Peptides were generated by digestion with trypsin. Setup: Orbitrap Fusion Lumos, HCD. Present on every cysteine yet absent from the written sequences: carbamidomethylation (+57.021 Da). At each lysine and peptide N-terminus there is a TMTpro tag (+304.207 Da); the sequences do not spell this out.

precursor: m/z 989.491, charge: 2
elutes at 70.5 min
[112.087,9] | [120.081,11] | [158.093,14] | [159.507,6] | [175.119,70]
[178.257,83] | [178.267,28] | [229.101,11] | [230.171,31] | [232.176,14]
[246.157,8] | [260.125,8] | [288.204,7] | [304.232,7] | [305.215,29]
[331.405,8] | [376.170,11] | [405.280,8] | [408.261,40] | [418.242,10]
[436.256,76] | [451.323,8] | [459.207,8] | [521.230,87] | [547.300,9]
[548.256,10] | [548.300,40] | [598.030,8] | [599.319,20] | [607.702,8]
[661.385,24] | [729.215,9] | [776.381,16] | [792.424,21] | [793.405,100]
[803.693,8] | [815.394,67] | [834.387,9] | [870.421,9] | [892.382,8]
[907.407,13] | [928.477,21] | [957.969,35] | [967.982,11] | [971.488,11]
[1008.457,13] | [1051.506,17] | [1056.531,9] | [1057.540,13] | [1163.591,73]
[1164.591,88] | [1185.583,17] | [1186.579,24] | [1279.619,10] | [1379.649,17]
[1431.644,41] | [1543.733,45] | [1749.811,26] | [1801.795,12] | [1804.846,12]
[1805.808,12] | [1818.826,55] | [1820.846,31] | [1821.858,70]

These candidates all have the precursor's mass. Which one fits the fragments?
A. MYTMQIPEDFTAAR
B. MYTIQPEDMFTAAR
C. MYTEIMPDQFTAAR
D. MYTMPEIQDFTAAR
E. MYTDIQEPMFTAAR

Candidate E, MYTDIQEPMFTAAR. Matching the b and y ions to the spectrum gives 6 for A, 6 for B, 6 for C, 7 for D and 11 for E.

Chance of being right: 99%
Fragment annotation:
112.087	R-NH3 immonium
120.081	F immonium
158.093	y1-NH3
175.119	y1
246.157	y2
305.215	tag ion
376.170	internal PMF
408.261	a1
418.242	y4
436.256	b1
547.300	y5-H2O
548.256	internal PMFTA
599.319	b2
776.381	y7-NH3
793.405	y7
815.394	b4
928.477	b5
1056.531	b6
1163.591	y10
1164.591	y10+i
1185.583	b7
1186.579	b7+i